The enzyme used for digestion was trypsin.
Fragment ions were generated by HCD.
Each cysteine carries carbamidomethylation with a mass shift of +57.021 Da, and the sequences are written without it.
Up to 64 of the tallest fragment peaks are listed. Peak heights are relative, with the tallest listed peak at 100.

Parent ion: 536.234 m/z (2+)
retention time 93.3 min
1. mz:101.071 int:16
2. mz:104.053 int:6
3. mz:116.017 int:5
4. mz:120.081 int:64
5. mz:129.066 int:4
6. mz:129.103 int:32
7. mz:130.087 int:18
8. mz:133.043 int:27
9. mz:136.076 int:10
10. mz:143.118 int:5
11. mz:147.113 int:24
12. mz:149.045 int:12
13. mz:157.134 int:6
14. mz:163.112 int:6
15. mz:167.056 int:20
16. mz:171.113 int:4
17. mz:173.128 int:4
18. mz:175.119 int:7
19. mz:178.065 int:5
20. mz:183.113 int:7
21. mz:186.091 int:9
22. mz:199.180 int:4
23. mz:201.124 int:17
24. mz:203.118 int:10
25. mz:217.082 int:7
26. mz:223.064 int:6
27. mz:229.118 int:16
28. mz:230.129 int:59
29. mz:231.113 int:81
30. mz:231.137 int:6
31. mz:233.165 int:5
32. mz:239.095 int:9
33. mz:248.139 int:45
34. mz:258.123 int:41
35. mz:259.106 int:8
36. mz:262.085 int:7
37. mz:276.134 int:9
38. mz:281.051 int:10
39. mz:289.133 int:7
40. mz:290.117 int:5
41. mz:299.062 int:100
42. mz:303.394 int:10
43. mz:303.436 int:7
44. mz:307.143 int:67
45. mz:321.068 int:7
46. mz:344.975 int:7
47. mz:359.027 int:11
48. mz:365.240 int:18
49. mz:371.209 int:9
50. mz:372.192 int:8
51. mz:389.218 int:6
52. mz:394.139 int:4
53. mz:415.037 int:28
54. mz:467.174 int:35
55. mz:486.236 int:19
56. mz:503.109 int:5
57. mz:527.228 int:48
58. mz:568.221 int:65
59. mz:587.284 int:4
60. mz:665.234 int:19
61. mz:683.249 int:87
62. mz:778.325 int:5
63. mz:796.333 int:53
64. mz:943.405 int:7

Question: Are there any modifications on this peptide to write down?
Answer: No reportable modification.

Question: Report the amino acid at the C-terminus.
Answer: It is lysine (K).

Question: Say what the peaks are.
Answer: 147.11 y1 +K, 307.14 y2 +C, 467.17 y3 +C, 568.22 y4 +T, 683.25 y5 +D, 796.33 y6 +L, 943.41 y7 +F, 276.13 b2 +QF, 389.22 b3 +L, 129.10 y1-H2O, 130.09 y1-NH3, 289.13 y2-H2O, 290.12 y2-NH3, 665.23 y5-H2O, 778.33 y6-H2O, 258.12 b2-H2O, 259.11 b2-NH3, 371.21 b3-H2O, 372.19 b3-NH3, 486.24 b4-H2O, 587.28 b5-H2O, 101.07 a1, 248.14 a2, 527.23 precursor-H2O++, 201.12 int(LD-CO), 217.08 int(DT), 229.12 int(LD), 262.09 int(TC), 321.07 int(CC), 120.08 imm. F, 133.04 imm. C(cam)

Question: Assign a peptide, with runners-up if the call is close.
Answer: QFLDTCCK
Estimated probability: 99%
Close rivals: none close

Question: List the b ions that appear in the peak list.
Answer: b2 and b3.

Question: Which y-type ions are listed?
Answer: y1, y2, y3, y4, y5, y6 and y7.

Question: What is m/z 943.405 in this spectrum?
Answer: The ion at m/z 943.405 is y7, corresponding to the last 7 residues (FLDTCCK), charge 1+.